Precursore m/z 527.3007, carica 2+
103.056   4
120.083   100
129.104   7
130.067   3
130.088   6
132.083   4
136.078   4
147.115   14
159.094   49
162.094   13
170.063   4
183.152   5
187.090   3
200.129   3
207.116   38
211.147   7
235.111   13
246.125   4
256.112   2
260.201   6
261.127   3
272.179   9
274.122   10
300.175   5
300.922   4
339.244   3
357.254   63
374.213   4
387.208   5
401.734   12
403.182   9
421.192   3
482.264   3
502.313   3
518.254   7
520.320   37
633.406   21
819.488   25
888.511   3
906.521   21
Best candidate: FSWIYPLK
How sure: 0.99
PTMs: none; Formula: C55H76N10O11; Calculated mass: 1052.5695 Da; Intensity explained: 91%; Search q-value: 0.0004; Observed mass: 1052.587 Da
Fragment assignments: 120.08 = Imm-F; 129.10 = y1-H2O; 130.09 = y1-NH3; 136.08 = Imm-Y; 147.12 = y1; 159.09 = Imm-W; 183.15 = PL-CO internal; 207.12 = a2; 211.15 = PL internal; 235.11 = b2; 246.13 = SW-CO internal; 256.11 = SW-H2O internal; 260.20 = y2; 261.13 = YP internal; 272.18 = WI-CO internal; 274.12 = SW internal; 300.18 = WI internal; 339.24 = y3-H2O; 357.25 = y3; 374.21 = IYP internal; 387.21 = SWI internal; 401.73 = y6-NH3++; 403.18 = b3-H2O; 421.19 = b3; 502.31 = y4-H2O; 520.32 = y4; 633.41 = y5; 819.49 = y6; 888.51 = y7-H2O; 906.52 = y7

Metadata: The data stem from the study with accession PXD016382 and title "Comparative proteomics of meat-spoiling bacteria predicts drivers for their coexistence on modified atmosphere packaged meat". The sample: material: bacterial cells; medium: meat simulation medium; time: exponential growth phase. The peptides result from digestion with trypsin. Measured on Q Exactive HF-X (HCD).